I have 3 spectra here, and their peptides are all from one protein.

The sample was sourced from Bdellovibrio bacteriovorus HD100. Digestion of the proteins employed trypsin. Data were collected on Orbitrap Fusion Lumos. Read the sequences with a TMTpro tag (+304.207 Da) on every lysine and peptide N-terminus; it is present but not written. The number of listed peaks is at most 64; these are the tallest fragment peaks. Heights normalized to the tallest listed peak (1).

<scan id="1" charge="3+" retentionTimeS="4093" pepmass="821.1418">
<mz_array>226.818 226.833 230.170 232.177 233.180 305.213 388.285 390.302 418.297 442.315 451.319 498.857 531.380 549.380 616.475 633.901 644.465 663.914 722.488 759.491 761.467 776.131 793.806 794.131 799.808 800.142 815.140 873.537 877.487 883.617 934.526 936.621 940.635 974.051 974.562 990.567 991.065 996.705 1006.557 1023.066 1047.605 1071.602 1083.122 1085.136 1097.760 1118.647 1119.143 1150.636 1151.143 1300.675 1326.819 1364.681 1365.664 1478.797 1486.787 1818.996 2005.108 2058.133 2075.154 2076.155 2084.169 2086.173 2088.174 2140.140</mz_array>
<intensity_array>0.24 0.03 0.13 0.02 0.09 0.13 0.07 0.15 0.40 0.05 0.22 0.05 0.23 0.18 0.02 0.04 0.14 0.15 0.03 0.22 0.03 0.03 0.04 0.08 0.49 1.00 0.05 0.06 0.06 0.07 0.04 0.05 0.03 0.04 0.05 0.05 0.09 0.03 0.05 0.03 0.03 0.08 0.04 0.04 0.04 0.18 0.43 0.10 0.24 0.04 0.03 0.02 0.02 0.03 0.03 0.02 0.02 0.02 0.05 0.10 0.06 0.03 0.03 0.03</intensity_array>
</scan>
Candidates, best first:
#1 ILLDNM(ox)DNDTLKK	99%
Peaks accounted for: 305.21 is tag ion; 390.30 is a1; 418.30 is b1; 442.32 is y2(2+); 451.32 is y1; 498.86 is y3(2+); 531.38 is b2; 549.38 is y4(2+); 616.48 is a3; 644.47 is b3; 663.91 is y6(2+); 759.49 is b4; 799.81 is prec-64(3+); 800.14 is prec-64(3+) iso1; 815.14 is prec-18(3+); 873.54 is b5; 883.62 is y2; 996.71 is y3; 1071.60 is b7-64; 1097.76 is y4; 1300.68 is b9-64; 1326.82 is y6; 1364.68 is b9

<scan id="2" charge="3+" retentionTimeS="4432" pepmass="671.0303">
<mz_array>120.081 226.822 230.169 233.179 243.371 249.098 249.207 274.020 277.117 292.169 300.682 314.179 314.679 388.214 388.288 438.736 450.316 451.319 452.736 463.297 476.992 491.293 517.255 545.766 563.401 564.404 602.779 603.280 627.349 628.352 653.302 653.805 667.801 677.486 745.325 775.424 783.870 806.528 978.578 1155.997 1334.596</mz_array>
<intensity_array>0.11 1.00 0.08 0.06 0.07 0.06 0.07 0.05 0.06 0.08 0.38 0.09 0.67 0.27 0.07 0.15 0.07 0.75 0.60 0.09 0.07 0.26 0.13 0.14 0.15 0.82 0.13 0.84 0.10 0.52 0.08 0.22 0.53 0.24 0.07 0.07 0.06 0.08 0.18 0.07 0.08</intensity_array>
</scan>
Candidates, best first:
#1 WHFEEGDEILK	99%
Peaks accounted for: 120.08 is imm. F; 277.12 is internal FE; 314.68 is b2(2+); 388.21 is b3(2+); 451.32 is y1; 452.74 is b4(2+); 463.30 is a1; 491.29 is b1; 517.26 is b5(2+); 545.77 is b6(2+); 564.40 is y2; 603.28 is b7(2+); 628.35 is b2; 667.80 is b8(2+); 677.49 is y3; 775.42 is b3; 806.53 is y4; 978.58 is y6; 1334.60 is b8

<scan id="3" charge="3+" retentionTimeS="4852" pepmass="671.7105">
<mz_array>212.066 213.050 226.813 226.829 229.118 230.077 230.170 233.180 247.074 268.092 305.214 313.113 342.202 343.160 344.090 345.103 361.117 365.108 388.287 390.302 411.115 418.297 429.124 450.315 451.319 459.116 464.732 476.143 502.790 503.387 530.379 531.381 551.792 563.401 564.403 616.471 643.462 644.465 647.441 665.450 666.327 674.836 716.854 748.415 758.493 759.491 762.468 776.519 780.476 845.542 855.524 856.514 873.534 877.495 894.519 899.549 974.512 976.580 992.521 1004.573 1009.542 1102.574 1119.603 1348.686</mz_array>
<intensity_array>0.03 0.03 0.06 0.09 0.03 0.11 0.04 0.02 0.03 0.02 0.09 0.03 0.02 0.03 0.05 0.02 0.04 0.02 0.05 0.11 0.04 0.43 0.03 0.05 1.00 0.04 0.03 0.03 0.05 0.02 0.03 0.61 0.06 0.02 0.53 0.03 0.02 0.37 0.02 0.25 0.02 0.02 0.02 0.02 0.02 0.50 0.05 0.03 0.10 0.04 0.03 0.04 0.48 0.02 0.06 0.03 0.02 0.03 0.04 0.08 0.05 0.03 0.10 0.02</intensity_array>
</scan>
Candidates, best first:
#1 ILLDNMDNDTLK	99%
Peaks accounted for: 229.12 is internal LD; 230.08 is internal DN; 247.07 is internal MD; 305.21 is tag ion; 342.20 is internal LLD; 343.16 is internal LDN; 345.10 is internal DND; 361.12 is internal DNM; 390.30 is a1; 418.30 is b1; 451.32 is y1; 476.14 is internal DNMD; 503.39 is a2; 531.38 is b2; 564.40 is y2; 616.47 is a3; 644.47 is b3; 647.44 is y3-18; 665.45 is y3; 759.49 is b4; 762.47 is y4-18; 780.48 is y4; 845.54 is a5; 855.52 is b5-18; 856.51 is b5-17; 873.53 is b5; 877.50 is y5-17; 894.52 is y5; 976.58 is a6; 992.52 is y6-17; 1004.57 is b6; 1009.54 is y6; 1102.57 is b7-17; 1119.60 is b7

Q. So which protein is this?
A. Probable nicotinate-nucleotide pyrophosphorylase [carboxylating] (nadC, Q6MJL3).

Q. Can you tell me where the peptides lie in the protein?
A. WHFEEGDEILK (65-75), ILLDNMDNDTLK (207-218), ILLDNMDNDTLKK (207-219).

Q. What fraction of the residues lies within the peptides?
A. The peptides include 24 of the 274 residues of the protein (9%).